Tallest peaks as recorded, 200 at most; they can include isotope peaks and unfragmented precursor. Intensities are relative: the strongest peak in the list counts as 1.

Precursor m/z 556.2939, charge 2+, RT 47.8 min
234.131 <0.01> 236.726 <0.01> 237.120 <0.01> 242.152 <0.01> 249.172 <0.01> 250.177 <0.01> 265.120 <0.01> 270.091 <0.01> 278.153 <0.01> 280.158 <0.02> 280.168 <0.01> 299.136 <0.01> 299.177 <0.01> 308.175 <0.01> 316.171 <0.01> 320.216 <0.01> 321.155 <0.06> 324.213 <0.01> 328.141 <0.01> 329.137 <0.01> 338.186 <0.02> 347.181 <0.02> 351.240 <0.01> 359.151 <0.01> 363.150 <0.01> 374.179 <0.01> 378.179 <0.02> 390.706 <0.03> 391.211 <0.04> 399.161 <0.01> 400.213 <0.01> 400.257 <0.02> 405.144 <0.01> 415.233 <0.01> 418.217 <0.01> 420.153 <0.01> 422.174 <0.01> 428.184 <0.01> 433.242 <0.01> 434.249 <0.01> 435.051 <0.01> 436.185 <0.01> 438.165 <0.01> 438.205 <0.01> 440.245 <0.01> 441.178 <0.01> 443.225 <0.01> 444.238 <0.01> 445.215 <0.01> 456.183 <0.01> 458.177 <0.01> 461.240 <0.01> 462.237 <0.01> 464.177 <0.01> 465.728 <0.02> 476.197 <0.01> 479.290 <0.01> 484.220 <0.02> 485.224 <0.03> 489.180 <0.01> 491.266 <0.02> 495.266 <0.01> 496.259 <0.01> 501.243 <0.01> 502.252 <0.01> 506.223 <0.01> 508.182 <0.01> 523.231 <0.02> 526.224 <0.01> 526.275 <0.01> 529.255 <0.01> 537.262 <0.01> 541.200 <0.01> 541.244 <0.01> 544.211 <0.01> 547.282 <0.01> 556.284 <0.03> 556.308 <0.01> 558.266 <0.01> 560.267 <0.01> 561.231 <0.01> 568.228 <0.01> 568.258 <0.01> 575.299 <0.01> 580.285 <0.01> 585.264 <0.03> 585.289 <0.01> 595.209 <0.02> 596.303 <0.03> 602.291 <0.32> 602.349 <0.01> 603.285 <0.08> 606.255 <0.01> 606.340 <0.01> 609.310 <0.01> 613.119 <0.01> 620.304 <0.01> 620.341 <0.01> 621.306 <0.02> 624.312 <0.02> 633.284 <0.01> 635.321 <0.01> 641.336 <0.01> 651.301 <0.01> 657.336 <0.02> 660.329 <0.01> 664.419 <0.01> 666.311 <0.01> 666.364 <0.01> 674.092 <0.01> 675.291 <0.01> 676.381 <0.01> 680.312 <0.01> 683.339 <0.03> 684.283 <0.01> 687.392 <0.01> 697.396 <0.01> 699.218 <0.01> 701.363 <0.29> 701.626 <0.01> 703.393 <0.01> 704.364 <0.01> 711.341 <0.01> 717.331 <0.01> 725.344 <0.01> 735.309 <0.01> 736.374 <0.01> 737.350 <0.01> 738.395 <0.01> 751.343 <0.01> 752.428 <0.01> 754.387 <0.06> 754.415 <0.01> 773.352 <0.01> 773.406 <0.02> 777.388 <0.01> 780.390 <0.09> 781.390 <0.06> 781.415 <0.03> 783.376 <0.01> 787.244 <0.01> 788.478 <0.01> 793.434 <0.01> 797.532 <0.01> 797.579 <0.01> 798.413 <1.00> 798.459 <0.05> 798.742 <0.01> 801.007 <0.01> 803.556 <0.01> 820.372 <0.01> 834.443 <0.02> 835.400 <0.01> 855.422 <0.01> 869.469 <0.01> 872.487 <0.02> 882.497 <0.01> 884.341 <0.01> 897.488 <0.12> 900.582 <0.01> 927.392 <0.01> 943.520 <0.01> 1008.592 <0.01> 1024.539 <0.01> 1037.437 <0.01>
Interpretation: DVVPVTYYR - confident, 99%
PTMs: none
Molecular formula: C52H78N12O15
Calculated mass: 1110.5710 Da
Backbone bonds with an ion: 6 of 8
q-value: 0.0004
Protein: Ig-like domain-containing protein (A0A8C9X9D2)
Stretches of unproven order: D1-V2, Y8-R9
Interpreted peaks:
  265.120 internal TY
  321.155 y2-17
  338.186 y2
  390.706 y6-18^2+
  428.184 internal TYY
  440.245 y7-18^2+
  461.240 internal PVTY
  484.220 y3-17
  501.243 y3
  547.282 prec-18^2+
  585.264 y4-17
  602.291 y4
  683.339 y5-18
  701.363 y5
  780.390 y6-18
  781.390 y6-18 iso1
  798.413 y6
  897.488 y7

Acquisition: Digested with trypsin. Instrument for these spectra: timsTOF Pro.